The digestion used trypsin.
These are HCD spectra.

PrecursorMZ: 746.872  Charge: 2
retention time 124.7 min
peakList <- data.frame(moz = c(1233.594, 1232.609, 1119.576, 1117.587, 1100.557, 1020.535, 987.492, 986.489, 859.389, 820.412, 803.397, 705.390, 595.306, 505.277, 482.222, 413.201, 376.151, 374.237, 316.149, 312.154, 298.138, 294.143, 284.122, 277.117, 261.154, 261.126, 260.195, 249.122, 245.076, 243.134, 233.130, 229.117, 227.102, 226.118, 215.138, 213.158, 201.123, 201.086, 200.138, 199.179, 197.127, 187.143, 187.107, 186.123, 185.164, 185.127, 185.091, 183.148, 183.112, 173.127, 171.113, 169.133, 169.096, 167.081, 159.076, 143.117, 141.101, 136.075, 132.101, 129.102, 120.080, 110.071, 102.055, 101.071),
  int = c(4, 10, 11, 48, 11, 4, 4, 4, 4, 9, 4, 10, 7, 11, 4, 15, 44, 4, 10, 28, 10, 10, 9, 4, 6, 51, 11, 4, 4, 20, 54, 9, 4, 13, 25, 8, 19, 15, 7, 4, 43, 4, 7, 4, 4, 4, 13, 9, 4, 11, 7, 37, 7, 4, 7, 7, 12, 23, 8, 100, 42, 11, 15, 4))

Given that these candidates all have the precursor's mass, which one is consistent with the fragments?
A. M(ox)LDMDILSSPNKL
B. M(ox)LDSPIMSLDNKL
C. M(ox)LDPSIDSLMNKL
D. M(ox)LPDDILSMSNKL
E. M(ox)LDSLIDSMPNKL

Candidate C: M(ox)LDPSIDSLMNKL.

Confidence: confident
Peak labels:
132.101 y1
260.195 y2
374.237 y3
505.277 y4
705.390 y6
820.412 y7
1020.535 y9
1117.587 y10
1232.609 y11
261.126 b2
376.151 b3
803.397 y7-NH3
1100.557 y10-NH3
197.127 b2-CH4SO
312.154 b3-CH4SO
233.130 a2
298.138 SID-H2O internal
316.149 SID internal
413.201 LDPS internal